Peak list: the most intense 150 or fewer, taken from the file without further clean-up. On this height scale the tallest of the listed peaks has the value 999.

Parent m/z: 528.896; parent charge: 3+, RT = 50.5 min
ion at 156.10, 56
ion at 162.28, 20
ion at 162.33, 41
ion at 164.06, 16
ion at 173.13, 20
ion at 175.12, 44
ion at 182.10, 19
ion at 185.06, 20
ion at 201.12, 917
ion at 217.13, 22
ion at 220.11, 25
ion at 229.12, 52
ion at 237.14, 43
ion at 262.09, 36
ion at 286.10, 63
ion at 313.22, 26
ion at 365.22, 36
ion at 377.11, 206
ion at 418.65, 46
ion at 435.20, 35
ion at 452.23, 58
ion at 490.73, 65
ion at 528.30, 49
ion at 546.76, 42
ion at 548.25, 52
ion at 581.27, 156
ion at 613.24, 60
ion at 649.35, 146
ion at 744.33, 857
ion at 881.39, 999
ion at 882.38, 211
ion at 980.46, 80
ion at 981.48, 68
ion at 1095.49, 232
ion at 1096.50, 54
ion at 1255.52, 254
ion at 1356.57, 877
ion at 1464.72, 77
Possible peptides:
#1 DITC(cam)DVHYENYR	99%
Modified residues: carbamidomethylation on C4
Share of listed intensity explained: 82%
Bond coverage: 9 of 11
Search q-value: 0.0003
Measured neutral mass: 1583.666 Da
Stretches of unproven order: D1-I2, N10-Y11
Assignments: 175.12 y1+, 201.12 a2+, 229.12 b2+, 237.14 VH internal, 262.09 TC(cam) internal, 377.11 TC(cam)D internal, 435.20 y3-NH3+, 452.23 y3+, 490.73 y7++, 548.25 y8++, 581.27 y4+, 744.33 y5+, 881.39 y6+, 980.46 y7+, 1095.49 y8+, 1255.52 y9+, 1356.57 y10+

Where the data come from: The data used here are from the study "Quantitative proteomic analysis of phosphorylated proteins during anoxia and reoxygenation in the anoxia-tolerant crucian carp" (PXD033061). The origin of the sample is Carassius carassius. The sample: material: brain; extract: phosphopeptides (TiO2 enrichment). Protein digestion was performed with trypsin. The peptides were measured on Q Exactive.